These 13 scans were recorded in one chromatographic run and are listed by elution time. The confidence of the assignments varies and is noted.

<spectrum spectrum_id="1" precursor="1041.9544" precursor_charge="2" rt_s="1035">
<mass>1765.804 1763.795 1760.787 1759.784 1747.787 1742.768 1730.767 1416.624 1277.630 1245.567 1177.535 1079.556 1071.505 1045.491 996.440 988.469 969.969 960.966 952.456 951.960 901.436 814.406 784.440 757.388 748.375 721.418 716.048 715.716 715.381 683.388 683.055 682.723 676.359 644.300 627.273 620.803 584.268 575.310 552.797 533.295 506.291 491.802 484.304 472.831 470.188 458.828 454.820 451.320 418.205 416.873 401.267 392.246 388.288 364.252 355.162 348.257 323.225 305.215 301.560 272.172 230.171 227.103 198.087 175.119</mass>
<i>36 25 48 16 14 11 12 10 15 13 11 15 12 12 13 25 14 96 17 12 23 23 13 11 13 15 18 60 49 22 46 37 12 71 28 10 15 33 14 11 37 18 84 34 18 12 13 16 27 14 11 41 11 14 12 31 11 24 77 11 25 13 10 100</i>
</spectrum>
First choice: [TMTpro]-SNS[Phospho]TSSM[Oxidation]SSGLPEQDR
Probability correct: 50%
Could also be: [TMTpro]-SNSTS[Phospho]SM[Oxidation]SSGLPEQDR, 20%; [TMTpro]-SNST[Phospho]SSM[Oxidation]SSGLPEQDR, 15%; [TMTpro]-SNSTSS[Phospho]M[Oxidation]SSGLPEQDR, 10%
Peaks accounted for, assuming the first: y(1) at 175.119; intact tag at 305.215; internal PEQ at 355.162; a(1) at 364.252; b(1) at 392.246; y(3) at 418.205; internal PEQD at 470.188; b(2) at 506.291; b(3)-H3PO4 at 575.310; y(5)-NH3 at 627.273; y(5) at 644.300; b(4)-H3PO4 at 676.359; y(6) at 757.388; y(7) at 814.406; y(8) at 901.436; y(9) at 988.469; y(10)-CH4SO at 1071.505; y(12)-CH4SO at 1245.567

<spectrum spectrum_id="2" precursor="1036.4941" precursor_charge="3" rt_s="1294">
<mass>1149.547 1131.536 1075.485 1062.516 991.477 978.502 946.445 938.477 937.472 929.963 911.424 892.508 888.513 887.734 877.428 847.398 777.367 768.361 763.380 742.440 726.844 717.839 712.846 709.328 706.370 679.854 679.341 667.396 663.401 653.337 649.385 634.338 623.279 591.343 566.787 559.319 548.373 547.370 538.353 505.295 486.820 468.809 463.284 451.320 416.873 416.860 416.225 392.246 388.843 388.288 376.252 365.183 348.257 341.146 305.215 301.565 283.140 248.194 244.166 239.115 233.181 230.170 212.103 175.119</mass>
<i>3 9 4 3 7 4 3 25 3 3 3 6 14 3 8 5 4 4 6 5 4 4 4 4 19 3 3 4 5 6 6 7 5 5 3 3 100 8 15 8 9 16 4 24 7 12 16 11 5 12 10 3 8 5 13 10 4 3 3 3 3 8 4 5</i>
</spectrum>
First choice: [TMTpro]-SAQDGNNASPS[Phospho]HTASQPNAPQDPK[TMTpro]
Probability correct: 65%
Could also be: [TMTpro]-SAQDGNNAS[Phospho]PSHTASQPNAPQDPK[TMTpro], 25%; [TMTpro]-SAQDGNNASPSHT[Phospho]ASQPNAPQDPK[TMTpro], 5%
Peaks accounted for, assuming the first: internal PN at 212.103; internal HT at 239.115; internal PNA at 283.140; intact tag at 305.215; internal PQD at 341.146; b(1) at 392.246; y(1) at 451.320; b(2) at 463.284; y(2) at 548.373; b(3) at 591.343; internal PNAPQD at 623.279; y(3) at 663.401; b(4) at 706.370; b(12)-H3PO4^2 at 726.844; b(13)-H3PO4^2 at 777.367; b(6) at 877.428; y(5) at 888.513; b(7) at 991.477; b(8) at 1062.516; b(9)-H2O at 1131.536; b(9) at 1149.547

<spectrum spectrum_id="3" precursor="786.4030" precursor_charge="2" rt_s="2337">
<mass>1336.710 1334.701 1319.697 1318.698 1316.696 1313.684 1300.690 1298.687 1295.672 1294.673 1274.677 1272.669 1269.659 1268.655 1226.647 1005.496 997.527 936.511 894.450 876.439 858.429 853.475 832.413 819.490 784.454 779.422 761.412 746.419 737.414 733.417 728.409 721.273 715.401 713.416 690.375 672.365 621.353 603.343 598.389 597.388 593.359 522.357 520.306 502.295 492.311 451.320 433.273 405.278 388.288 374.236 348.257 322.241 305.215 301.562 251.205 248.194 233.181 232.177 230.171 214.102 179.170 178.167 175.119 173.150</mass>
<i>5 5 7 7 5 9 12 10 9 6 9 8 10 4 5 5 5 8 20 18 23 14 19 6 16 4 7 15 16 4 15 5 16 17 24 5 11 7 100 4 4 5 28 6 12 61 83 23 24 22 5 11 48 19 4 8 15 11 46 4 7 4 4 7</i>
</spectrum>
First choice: [TMTpro]-QSTS[Phospho]ADFK[TMTpro]
Probability correct: 99%
Share of listed intensity explained: 52%
Cleavages seen: 7 of 7
Peaks accounted for: intact tag at 305.215; a(1) at 405.278; b(1) at 433.273; y(1) at 451.320; a(2) at 492.311; b(2)-H2O at 502.295; b(2) at 520.306; a(3) at 593.359; y(2) at 598.389; b(3)-H2O at 603.343; b(3) at 621.353; b(4)-H3PO4 at 690.375; y(3) at 713.416; precursor-H3PO4^2 at 737.414; b(5)-H3PO4 at 761.412; y(4) at 784.454; y(5)-H3PO4 at 853.475; b(6)-H3PO4 at 876.439

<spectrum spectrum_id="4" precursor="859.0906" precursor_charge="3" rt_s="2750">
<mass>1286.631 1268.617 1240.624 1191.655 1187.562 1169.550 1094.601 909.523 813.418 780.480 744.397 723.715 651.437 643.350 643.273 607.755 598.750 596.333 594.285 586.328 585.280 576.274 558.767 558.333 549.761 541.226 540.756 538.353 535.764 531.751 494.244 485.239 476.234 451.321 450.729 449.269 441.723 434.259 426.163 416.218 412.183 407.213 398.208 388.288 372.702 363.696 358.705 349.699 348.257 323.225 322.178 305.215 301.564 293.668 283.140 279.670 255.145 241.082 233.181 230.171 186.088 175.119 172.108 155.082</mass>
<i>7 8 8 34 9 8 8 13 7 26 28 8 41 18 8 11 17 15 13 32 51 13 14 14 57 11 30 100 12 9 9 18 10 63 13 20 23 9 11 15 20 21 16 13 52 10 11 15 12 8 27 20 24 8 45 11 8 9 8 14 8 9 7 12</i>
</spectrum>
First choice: [TMTpro]-GSHGTS[Phospho]SSEAVPGQEELSK[TMTpro]
Probability correct: 45%
Could also be: [TMTpro]-GSHGTSS[Phospho]SEAVPGQEELSK[TMTpro], 45%
Peaks accounted for, assuming the first: internal PG at 155.082; internal GQ at 186.088; internal PGQ at 283.140; b(3)^2 at 293.668; intact tag at 305.215; b(4)^2 at 322.178; b(5)-H2O^2 at 363.696; b(5)^2 at 372.702; b(6)-H3PO4^2 at 407.213; internal PGQE at 412.183; b(2) at 449.269; b(7)-H3PO4^2 at 450.729; y(1) at 451.321; b(8)-H3PO4^2 at 494.244; y(2) at 538.353; internal PGQEE at 541.226; a(3) at 558.333; b(9)-H3PO4^2 at 558.767; b(3) at 586.328; b(10)-H3PO4^2 at 594.285; y(8)^2 at 596.333; b(9)-H2O^2 at 598.750; b(9)^2 at 607.755; b(10)^2 at 643.273; b(4) at 643.350; y(3) at 651.437; b(5) at 744.397; y(4) at 780.480; b(6)-H3PO4 at 813.418; y(5) at 909.523; y(7) at 1094.601; b(10)-H3PO4 at 1187.562; y(8) at 1191.655; b(11)-H3PO4 at 1286.631

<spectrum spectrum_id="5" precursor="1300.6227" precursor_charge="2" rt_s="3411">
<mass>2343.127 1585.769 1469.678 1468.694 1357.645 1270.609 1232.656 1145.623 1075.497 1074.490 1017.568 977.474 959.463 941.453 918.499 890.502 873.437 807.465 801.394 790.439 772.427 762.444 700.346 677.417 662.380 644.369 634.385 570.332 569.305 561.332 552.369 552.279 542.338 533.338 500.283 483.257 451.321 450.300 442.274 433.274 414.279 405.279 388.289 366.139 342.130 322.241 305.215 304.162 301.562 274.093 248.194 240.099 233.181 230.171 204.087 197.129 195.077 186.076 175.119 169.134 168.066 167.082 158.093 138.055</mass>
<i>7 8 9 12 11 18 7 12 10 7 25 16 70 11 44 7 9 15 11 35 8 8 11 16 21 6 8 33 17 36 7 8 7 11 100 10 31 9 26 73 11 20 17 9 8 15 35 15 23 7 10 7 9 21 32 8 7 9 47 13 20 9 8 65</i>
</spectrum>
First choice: [TMTpro]-QQTQQVQSPVDSATMS[Phospho]PVER
Probability correct: 99%
Share of listed intensity explained: 58%
Cleavages seen: 11 of 19
Peaks accounted for: y(1)-NH3 at 158.093; internal PV-CO at 169.134; y(1) at 175.119; internal PV at 197.129; y(2) at 304.162; intact tag at 305.215; a(1) at 405.279; b(1) at 433.274; y(4)-NH3 at 483.257; y(4) at 500.283; a(2) at 533.338; b(2) at 561.332; y(5)-H3PO4 at 569.305; a(3) at 634.385; b(3)-H2O at 644.369; b(3) at 662.380; y(6)-H3PO4 at 700.346; a(4) at 762.444; b(4)-H2O at 772.427; b(4) at 790.439; y(7)-H3PO4 at 801.394; a(5) at 890.502; b(5) at 918.499; y(9)-H3PO4 at 959.463; b(6) at 1017.568; y(10)-H3PO4 at 1074.490; b(7) at 1145.623; b(8) at 1232.656; y(12)-H3PO4 at 1270.609; y(13)-H3PO4 at 1357.645

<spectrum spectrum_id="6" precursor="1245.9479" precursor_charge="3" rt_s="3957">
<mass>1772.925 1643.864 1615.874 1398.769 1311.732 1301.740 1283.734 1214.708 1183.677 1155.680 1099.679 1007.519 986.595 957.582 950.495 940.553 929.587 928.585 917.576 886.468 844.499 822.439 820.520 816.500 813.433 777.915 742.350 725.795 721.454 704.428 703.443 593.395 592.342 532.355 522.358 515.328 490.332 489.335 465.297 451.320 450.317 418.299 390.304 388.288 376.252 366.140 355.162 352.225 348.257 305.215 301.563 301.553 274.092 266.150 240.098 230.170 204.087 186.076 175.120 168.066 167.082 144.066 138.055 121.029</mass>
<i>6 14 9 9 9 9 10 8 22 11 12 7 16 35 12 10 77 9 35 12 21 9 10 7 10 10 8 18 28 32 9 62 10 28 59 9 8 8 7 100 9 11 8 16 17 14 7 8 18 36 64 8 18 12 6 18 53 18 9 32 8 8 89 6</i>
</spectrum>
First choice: [TMTpro]-ARPSQLPEQSSSAQQNGS[Phospho]VSDIS[Phospho]PVQAAK[TMTpro]
Probability correct: 85%
Could also be: [TMTpro]-ARPSQLPEQSSSAQQNGSVS[Phospho]DIS[Phospho]PVQAAK[TMTpro], 10%
Share of listed intensity explained: 62%
Cleavages seen: 17 of 28
Peaks accounted for, assuming the first: intact tag at 305.215; a(1) at 348.257; internal PEQ at 355.162; b(1) at 376.252; y(1) at 451.320; b(2)-NH3 at 515.328; y(2) at 522.358; b(2) at 532.355; b(8)^2 at 592.342; y(3) at 593.395; y(4)-H2O at 703.443; y(4)-NH3 at 704.428; y(4) at 721.454; b(12)-H2O^2 at 777.915; b(13)-H2O^2 at 813.433; a(5) at 816.500; y(5) at 820.520; b(13)^2 at 822.439; b(5) at 844.499; b(14)^2 at 886.468; y(6) at 917.576; a(6) at 929.587; b(6)-NH3 at 940.553; b(15)^2 at 950.495; b(6) at 957.582; y(7)-H3PO4 at 986.595; b(16)^2 at 1007.519; y(8)-H3PO4 at 1099.679; a(8) at 1155.680; b(8) at 1183.677; y(9)-H3PO4 at 1214.708; a(9) at 1283.734; y(10)-H3PO4 at 1301.740; b(9) at 1311.732; b(10) at 1398.769; a(13) at 1615.874; b(13) at 1643.864

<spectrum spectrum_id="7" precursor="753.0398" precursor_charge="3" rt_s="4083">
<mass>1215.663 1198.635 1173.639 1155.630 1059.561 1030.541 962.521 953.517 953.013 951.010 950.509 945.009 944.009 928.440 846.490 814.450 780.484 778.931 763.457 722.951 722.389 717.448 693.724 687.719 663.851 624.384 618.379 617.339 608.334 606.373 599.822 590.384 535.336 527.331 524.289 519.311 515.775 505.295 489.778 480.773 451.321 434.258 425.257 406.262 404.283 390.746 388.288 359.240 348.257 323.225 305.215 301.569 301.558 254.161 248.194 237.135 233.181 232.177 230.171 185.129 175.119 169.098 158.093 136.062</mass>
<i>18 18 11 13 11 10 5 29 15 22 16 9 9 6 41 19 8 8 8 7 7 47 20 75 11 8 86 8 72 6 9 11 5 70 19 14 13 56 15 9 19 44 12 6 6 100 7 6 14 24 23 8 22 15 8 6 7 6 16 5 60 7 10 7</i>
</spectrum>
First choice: [TMTpro]-EALVEPAS[Phospho]ES[Phospho]PRPALAR
Probability correct: 99%
Share of listed intensity explained: 50%
Cleavages seen: 9 of 16
Peaks accounted for: y(1)-NH3 at 158.093; internal PA at 169.098; y(1) at 175.119; internal AL at 185.129; internal PR at 254.161; intact tag at 305.215; y(3) at 359.240; y(7)^2 at 390.746; a(1) at 406.262; y(8)-H3PO4^2 at 425.257; b(1) at 434.258; y(9)-H3PO4^2 at 489.778; b(2) at 505.295; y(5) at 527.331; internal PRPAL at 535.336; a(3) at 590.384; internal PRPALA at 606.373; b(3) at 618.379; b(4) at 717.448; y(7)-NH3 at 763.457; y(7) at 780.484; b(5) at 846.490

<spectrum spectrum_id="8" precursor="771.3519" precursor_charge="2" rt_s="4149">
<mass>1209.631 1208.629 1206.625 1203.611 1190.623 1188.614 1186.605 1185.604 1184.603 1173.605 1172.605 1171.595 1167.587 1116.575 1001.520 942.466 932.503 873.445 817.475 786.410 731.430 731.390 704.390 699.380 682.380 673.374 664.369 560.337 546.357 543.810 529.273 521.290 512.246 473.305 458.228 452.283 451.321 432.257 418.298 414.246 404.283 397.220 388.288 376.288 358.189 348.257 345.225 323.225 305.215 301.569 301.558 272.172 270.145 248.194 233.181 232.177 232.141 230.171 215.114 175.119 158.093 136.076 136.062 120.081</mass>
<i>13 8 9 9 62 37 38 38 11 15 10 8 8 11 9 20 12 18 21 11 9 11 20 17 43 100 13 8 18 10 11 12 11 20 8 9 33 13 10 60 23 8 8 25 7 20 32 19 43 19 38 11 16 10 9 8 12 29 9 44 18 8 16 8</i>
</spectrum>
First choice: [TMTpro]-VS[Phospho]SSGLDS[Phospho]LGR
Probability correct: 98%
Share of listed intensity explained: 32%
Cleavages seen: 4 of 10
Peaks accounted for: y(1)-NH3 at 158.093; y(1) at 175.119; y(2)-NH3 at 215.114; y(2) at 232.141; intact tag at 305.215; y(3) at 345.225; a(1) at 376.288; b(1) at 404.283; y(4)-H3PO4 at 414.246; b(2)-H3PO4 at 473.305; y(5)-H3PO4 at 529.273; b(3)-H3PO4 at 560.337; y(7)-H3PO4 at 699.380; b(5)-H3PO4 at 704.390; y(8)-H3PO4 at 786.410; b(6)-H3PO4 at 817.475; y(9)-H3PO4 at 873.445; b(7)-H3PO4 at 932.503

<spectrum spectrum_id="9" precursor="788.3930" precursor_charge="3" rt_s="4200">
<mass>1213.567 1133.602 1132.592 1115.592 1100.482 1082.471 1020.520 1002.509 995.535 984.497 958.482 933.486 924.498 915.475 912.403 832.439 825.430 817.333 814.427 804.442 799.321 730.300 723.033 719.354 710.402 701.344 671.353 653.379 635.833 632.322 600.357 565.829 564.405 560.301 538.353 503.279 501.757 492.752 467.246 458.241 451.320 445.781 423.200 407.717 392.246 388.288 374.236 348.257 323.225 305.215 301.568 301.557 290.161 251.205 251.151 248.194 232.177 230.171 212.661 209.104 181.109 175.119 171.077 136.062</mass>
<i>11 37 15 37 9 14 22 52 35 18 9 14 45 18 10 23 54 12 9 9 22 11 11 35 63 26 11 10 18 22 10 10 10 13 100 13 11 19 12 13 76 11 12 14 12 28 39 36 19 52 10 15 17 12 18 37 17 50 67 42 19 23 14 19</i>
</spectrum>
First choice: [TMTpro]-S[Phospho]EESLTSLHAVDGDSK[TMTpro]
Probability correct: 99%
Share of listed intensity explained: 52%
Cleavages seen: 10 of 15
Peaks accounted for: internal HA-CO at 181.109; internal HA at 209.104; internal LH at 251.151; intact tag at 305.215; internal HAVD at 423.200; y(1) at 451.320; b(2)-H3PO4 at 503.279; y(2) at 538.353; b(3)-H3PO4 at 632.322; b(9)-H3PO4^2 at 635.833; y(3) at 653.379; b(10)-H3PO4^2 at 671.353; y(4) at 710.402; b(4)-H3PO4 at 719.354; b(3) at 730.300; b(4)-H2O at 799.321; b(4) at 817.333; y(5) at 825.430; b(5)-H3PO4 at 832.439; b(5)-H2O at 912.403; y(6) at 924.498; b(6)-H3PO4 at 933.486; y(7) at 995.535; b(7)-H3PO4 at 1020.520; b(7)-H2O at 1100.482; y(8) at 1132.592; b(8)-H3PO4 at 1133.602; b(8)-H2O at 1213.567

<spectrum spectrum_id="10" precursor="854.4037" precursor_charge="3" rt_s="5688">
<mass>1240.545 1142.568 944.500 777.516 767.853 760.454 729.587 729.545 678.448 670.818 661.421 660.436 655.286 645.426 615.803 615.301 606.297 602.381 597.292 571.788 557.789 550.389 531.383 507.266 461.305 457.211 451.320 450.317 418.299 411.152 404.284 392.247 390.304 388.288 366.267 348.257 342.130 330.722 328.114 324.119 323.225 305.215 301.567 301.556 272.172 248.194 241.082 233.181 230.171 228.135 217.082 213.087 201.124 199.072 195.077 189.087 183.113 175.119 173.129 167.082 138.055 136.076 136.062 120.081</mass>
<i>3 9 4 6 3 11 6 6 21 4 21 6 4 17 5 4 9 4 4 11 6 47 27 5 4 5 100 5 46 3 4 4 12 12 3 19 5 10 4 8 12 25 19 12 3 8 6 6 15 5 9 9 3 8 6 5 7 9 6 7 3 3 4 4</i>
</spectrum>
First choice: [TMTpro]-IINDS[Phospho]DS[Phospho]ESEETVQVK[TMTpro]
Probability correct: 60%
Could also be: [TMTpro]-IINDS[Phospho]DSES[Phospho]EETVQVK[TMTpro], 20%; [TMTpro]-IINDS[Phospho]DSESEET[Phospho]VQVK[TMTpro], 10%
Peaks accounted for, assuming the first: internal TV-CO at 173.129; internal TV-H2O at 183.113; internal ES-CO at 189.087; internal ES-H2O at 199.072; internal TV at 201.124; internal ES at 217.082; internal IN at 228.135; intact tag at 305.215; a(1) at 390.304; b(1) at 418.299; y(1) at 451.320; b(2) at 531.383; y(2) at 550.389; b(3) at 645.426; y(3)-H2O at 660.436; y(3)-NH3 at 661.421; y(3) at 678.448; b(4) at 760.454; y(4) at 777.516; b(6)-H3PO4 at 944.500; b(8)-H3PO4 at 1240.545

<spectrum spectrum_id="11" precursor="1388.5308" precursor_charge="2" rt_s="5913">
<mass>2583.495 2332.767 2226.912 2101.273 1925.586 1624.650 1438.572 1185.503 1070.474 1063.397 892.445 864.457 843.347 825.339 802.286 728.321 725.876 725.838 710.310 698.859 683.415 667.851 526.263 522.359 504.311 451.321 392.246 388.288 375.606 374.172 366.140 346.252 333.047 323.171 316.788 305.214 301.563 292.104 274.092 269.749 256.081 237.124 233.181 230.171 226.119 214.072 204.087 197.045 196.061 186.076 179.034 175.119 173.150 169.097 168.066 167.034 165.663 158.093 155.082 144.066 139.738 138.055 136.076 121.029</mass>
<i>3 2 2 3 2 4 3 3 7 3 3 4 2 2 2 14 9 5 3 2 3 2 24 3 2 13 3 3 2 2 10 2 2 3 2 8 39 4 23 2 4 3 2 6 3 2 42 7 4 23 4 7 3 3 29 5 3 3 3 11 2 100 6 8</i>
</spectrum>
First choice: [TMTpro]-SGM[Oxidation]S[Phospho]SWWS[Phospho]SDDNLDSDSTYR
Probability correct: 20%
Could also be: [TMTpro]-SGM[Oxidation]S[Phospho]SWWSS[Phospho]DDNLDSDSTYR, 15%; [TMTpro]-SGM[Oxidation]SS[Phospho]WWS[Phospho]SDDNLDSDSTYR, 15%; [TMTpro]-SGM[Oxidation]SS[Phospho]WWSS[Phospho]DDNLDSDSTYR, 15%; none of these, 35%
Peaks accounted for, assuming the first: imm. Y at 136.076; y(1)-NH3 at 158.093; y(1) at 175.119; intact tag at 305.214; b(1) at 392.246; y(4) at 526.263; y(6)-H2O at 710.310; y(6) at 728.321; y(7)-H2O at 825.339; y(7) at 843.347; y(9) at 1070.474; y(10) at 1185.503

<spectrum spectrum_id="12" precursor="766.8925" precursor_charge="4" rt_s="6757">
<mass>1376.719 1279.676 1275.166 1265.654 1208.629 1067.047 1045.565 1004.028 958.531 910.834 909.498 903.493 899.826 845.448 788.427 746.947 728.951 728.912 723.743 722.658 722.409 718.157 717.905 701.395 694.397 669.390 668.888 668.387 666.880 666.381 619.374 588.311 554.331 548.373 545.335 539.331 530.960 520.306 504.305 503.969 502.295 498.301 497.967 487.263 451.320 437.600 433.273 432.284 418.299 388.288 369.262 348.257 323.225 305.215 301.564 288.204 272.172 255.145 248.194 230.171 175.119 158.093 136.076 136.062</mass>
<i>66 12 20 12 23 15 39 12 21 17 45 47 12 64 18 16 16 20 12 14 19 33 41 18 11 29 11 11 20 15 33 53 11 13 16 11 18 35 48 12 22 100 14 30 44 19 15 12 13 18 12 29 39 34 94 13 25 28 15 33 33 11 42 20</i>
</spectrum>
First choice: [TMTpro]-K[TMTpro]GS[Phospho]FSGRLS[Phospho]PAYSLGSLTGASPR
Probability correct: 85%
Could also be: [TMTpro]-K[TMTpro]GS[Phospho]FS[Phospho]GRLSPAYSLGSLTGASPR, 5%; [TMTpro]-K[TMTpro]GSFS[Phospho]GRLS[Phospho]PAYSLGSLTGASPR, 5%
Share of listed intensity explained: 32%
Cleavages seen: 13 of 22
Peaks accounted for, assuming the first: imm. Y at 136.076; y(1)-NH3 at 158.093; y(1) at 175.119; y(2)-NH3 at 255.145; y(2) at 272.172; intact tag at 305.215; b(1)^2 at 369.262; b(3)-H3PO4^2 at 432.284; y(5) at 487.263; y(6) at 588.311; y(7) at 701.395; y(8) at 788.427; y(9) at 845.448; y(10) at 958.531; y(11) at 1045.565; y(12) at 1208.629; y(13) at 1279.676; y(14) at 1376.719

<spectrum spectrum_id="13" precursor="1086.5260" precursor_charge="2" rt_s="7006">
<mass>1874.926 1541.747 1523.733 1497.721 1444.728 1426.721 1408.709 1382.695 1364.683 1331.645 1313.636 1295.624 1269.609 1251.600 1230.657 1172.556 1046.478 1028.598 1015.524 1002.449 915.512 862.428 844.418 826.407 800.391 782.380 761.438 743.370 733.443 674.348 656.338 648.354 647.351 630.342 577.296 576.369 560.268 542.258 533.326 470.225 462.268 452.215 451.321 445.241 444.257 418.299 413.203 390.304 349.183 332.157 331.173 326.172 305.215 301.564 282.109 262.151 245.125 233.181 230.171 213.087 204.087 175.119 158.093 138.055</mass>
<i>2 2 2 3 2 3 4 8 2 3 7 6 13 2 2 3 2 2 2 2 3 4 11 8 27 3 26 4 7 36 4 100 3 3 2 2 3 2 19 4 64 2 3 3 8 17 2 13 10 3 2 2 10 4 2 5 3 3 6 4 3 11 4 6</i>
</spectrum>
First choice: [TMTpro]-IDDIPGLSDTS[Phospho]PDLSSR
Probability correct: 95%
Share of listed intensity explained: 75%
Cleavages seen: 13 of 16
Peaks accounted for: y(1)-NH3 at 158.093; y(1) at 175.119; internal PD at 213.087; y(2)-NH3 at 245.125; y(2) at 262.151; intact tag at 305.215; internal DIP at 326.172; y(3)-H2O at 331.173; y(3)-NH3 at 332.157; y(3) at 349.183; a(1) at 390.304; internal PDLS at 413.203; b(1) at 418.299; y(4)-H2O at 444.257; y(4)-NH3 at 445.241; y(4) at 462.268; internal PGLSD at 470.225; b(2) at 533.326; y(5)-NH3 at 560.268; y(5) at 577.296; b(3)-H2O at 630.342; b(3) at 648.354; y(6)-H2O at 656.338; y(6) at 674.348; a(4) at 733.443; y(7)-H3PO4 at 743.370; b(4) at 761.438; y(8)-H3PO4 at 844.418; b(6) at 915.512; b(7) at 1028.598; y(10)-H3PO4 at 1046.478; b(9) at 1230.657; y(13)-H3PO4 at 1313.636; y(14)-H3PO4 at 1426.721; y(15)-H3PO4 at 1541.747

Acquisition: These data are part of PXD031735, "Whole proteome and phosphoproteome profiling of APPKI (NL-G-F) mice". The material is from Mus musculus. Brain proteome and phosphoproteome of APP knock-in (NL-G-F) mice were profiled with TMT labelling and compared with wild type controls to understand molecular changes in amyloid pathology. Conditions of this sample: material: brain. For digestion, trypsin was used. These are HCD spectra acquired on Q Exactive HF.